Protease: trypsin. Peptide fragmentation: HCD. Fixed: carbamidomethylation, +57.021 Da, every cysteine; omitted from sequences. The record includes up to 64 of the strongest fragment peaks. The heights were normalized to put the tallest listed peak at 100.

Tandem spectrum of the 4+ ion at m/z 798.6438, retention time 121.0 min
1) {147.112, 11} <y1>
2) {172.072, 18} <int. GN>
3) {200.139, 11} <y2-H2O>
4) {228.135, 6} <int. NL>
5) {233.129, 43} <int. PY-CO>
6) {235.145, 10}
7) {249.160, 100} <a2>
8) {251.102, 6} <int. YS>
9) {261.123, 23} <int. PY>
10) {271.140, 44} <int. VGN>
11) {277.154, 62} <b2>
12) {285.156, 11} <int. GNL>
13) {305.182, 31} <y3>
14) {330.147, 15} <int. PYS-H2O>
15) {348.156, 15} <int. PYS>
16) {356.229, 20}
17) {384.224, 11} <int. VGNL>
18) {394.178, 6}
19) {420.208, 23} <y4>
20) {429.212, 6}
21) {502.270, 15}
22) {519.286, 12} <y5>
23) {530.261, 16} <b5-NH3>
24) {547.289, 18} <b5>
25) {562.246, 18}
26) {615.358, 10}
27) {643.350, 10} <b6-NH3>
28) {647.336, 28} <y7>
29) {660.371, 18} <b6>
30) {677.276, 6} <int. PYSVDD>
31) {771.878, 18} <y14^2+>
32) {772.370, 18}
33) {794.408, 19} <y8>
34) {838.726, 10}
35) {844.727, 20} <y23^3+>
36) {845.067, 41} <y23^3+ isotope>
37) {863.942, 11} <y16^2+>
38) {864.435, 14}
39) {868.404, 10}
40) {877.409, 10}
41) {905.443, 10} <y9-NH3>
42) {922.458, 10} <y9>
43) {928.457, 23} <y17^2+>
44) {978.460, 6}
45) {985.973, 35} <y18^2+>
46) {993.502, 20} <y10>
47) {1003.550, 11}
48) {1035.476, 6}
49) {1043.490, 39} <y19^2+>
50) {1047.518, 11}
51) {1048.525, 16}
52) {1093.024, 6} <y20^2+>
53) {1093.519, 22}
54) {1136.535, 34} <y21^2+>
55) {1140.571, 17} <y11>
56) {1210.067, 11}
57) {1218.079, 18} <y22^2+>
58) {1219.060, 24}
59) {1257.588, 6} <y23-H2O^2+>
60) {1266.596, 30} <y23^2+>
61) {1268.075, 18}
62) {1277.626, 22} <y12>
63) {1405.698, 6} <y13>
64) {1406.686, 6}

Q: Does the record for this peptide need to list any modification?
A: Nope.

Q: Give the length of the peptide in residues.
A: 29 amino acid residues.

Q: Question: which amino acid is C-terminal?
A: K, lysine.

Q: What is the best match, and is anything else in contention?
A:
#1 LYVGNLPYSVDDEALHQHFAQFGAVDSAK (99%)

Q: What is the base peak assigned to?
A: You are looking at a2 at m/z 249.160, which corresponds to the first 2 residues (LY), charge 1+, minus CO.